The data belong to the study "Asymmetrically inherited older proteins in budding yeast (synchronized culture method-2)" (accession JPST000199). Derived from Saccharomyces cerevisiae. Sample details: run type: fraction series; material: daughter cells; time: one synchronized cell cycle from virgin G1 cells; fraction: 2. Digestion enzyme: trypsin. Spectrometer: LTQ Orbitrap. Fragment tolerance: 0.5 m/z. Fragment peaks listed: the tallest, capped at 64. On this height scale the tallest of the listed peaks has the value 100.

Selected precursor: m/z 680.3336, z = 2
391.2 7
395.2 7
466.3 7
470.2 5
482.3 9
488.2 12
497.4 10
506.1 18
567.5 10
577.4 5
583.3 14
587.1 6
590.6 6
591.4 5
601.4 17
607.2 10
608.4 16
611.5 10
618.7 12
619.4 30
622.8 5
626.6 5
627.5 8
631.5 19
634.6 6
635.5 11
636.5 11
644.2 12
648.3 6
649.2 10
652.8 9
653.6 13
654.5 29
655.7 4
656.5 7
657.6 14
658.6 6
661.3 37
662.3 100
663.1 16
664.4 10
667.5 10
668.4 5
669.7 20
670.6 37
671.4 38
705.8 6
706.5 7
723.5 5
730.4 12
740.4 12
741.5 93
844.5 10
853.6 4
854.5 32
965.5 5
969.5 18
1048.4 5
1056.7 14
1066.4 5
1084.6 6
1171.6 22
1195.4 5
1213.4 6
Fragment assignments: {"y3": 395.2, "y4": 466.3, "y5": 567.5, "y6": 654.5, "y7": 741.5, "y8": 854.5, "y9": 969.5, "y10": 1056.7, "y11": 1171.6, "b4": 391.2, "b5": 506.1, "b6": 619.4, "b7": 706.5, "b10": 965.5, "y7-H2O": 723.5, "b5-H2O": 488.2, "b6-H2O": 601.4, "p-H2O++": 671.4}
Peptide: STDSDISSTALEK[Label:13C(6)]
Match confidence: very strong, 99%
Modifications: a heavy SILAC label on K13; Molecular formula: C48[13C]6H92N14O26; Theoretical neutral mass: 1358.6508 Da; Precursor error: +1.3 ppm; Backbone bonds with an ion: 9 of 12; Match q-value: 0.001; Organism: Saccharomyces cerevisiae